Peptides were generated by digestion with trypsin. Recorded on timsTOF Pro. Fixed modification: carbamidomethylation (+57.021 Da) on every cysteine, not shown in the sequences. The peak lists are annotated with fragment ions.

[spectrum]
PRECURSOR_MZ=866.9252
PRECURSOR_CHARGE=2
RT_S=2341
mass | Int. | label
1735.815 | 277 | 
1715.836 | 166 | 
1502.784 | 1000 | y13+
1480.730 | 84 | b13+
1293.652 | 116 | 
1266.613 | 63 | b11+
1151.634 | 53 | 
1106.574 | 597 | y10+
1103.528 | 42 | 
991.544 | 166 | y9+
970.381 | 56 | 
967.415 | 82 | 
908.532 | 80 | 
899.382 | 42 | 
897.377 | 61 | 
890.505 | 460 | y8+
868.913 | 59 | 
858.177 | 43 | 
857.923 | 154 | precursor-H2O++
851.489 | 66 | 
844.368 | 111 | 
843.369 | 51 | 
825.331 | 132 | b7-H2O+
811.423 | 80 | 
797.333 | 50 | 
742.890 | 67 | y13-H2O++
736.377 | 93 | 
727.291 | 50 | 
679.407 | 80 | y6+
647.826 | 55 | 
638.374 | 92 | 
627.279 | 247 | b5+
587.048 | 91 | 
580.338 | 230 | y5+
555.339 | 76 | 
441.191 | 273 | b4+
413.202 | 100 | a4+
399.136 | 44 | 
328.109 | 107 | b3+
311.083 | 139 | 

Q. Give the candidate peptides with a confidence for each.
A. DDPLWDTPNVLITPH
Conf.: almost certain

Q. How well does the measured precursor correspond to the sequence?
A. Computed m/z 866.9307, giving -6.3 ppm error.

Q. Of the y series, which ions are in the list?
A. y5, y6, y8, y9, y10 and y13.

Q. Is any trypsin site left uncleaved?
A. None.

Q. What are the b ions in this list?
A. b3, b4, b5, b11 and b13.